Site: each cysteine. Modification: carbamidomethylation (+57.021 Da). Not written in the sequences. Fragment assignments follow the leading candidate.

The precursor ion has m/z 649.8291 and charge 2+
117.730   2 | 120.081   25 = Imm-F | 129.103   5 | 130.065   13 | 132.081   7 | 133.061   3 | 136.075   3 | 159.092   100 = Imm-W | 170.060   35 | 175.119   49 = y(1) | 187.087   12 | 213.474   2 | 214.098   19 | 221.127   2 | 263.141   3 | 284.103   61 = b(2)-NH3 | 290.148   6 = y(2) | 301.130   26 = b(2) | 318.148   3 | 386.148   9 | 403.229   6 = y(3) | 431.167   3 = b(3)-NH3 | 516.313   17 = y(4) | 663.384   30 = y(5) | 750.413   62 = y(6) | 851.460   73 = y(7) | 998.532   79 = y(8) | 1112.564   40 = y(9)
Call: WNFTSFLIDR, probability 99%
Bonds covered: 9 of 9
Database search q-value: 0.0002
Measured neutral mass: 1297.644 Da
Order taken from the database: none

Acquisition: Material from Trypanosoma brucei was analysed. Sample conditions: material: cells; time: bloodstream form. Digestion enzyme: trypsin. Instrument = Q Exactive. Fragments with a clear isotope pattern were recalculated as singly charged ions.